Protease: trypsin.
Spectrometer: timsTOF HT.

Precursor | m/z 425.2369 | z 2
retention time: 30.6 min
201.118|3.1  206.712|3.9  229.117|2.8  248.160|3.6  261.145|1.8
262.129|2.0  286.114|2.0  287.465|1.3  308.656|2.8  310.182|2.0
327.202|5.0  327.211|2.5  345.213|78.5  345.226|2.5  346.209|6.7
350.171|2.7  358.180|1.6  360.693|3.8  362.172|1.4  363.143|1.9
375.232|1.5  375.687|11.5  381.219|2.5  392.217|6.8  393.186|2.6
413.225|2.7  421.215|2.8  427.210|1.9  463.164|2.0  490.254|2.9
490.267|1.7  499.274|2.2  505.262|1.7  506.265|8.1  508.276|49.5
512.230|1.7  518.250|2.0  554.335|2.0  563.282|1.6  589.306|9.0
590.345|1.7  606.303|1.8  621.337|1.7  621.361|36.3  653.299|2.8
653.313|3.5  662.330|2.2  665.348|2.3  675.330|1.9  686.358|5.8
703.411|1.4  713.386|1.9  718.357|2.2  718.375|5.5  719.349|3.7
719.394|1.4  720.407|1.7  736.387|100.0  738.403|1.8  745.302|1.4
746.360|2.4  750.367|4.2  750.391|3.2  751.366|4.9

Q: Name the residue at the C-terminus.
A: It is lysine (K).

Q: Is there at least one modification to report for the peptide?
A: No, none to report.

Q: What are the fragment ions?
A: 736.39 is y6, 345.21 is y3, 508.28 is y4, 621.36 is y5, 718.38 is y6-H2O, 327.20 is y3-H2O, 248.16 is y2, 229.12 is b2, 490.27 is y4-H2O, 505.26 is b4, 362.17 is internal YPT

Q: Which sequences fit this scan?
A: LDIYPTK
Probability correct: 99%
Other possibilities: none

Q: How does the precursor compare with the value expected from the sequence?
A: A theoretical m/z of 425.2395 puts the error at -6.0 ppm.

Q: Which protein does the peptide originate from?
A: T9SS C-terminal target domain-containing protein (D1631_01045, A0A3M7TCE3), residues 304 to 310; it is shared, with other genes numbering 1.

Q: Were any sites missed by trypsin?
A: None were missed.